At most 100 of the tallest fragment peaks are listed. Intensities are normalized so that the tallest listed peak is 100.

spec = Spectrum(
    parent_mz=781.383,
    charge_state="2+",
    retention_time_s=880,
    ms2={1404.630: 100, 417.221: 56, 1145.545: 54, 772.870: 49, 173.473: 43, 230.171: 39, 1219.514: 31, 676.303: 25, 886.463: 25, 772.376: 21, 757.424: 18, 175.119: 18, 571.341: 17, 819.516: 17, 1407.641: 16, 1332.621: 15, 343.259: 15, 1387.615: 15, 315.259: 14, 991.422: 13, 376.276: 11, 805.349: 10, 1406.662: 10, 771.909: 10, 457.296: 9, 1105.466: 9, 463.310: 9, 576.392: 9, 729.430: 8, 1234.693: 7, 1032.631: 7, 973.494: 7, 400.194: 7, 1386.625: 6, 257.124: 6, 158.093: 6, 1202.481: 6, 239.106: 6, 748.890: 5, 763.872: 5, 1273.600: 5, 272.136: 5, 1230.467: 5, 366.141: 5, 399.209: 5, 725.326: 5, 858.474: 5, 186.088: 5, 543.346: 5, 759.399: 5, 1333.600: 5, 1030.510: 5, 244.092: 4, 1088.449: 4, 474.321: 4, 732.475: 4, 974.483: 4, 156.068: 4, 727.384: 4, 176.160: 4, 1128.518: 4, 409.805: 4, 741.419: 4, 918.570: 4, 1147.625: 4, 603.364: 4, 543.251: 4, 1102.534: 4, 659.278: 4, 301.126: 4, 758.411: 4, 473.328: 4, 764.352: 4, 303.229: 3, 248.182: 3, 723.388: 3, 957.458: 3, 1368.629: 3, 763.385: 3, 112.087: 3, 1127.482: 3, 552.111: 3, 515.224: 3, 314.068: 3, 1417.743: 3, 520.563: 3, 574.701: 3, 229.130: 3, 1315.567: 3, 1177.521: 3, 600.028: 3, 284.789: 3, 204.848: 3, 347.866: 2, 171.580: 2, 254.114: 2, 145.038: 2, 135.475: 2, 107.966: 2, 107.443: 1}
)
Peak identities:
112.087  immonium R-NH3
158.093  y1-NH3
175.119  y1
230.171  tag ion
244.092  internal DQ
272.136  y2-NH3
315.259  a1
343.259  b1
399.209  y3-H2O
400.194  y3-NH3
417.221  y3
457.296  b2
515.224  y4-NH3
543.346  a3
571.341  b3
659.278  y6-NH3
676.303  y6
729.430  a4
757.424  b4
772.376  p-H2O^2
772.870  p-NH3^2
805.349  y7
886.463  b5
973.494  b6
991.422  y8
1030.510  b7
1088.449  y9-NH3
1105.466  y9
1128.518  b8-NH3
1145.545  b8
1202.481  y10-NH3
1219.514  y10
1273.600  b9
Peptide call: [TMT6plex]-LNNWESGDQNR [99%]
Modified residues: a TMT 6/10/11-plex tag on the N-terminus
Chemical formula: C62[13C]4H101N20[15N]O23
Monoisotopic mass: 1560.7484 Da
Share of listed intensity explained: 52%
Bond coverage: 10 of 10
Precursor neutral mass: 1560.751 Da

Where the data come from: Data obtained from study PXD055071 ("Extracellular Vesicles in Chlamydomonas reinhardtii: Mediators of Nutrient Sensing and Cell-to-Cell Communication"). Organism(s): Chlamydomonas reinhardtii. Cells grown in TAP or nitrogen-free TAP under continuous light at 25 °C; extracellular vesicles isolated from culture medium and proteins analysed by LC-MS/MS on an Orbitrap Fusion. Experimental condition: material: extracellular vesicles from culture medium. The enzyme used for digestion was trypsin. Fragmentation by HCD; spectra measured on Orbitrap Fusion.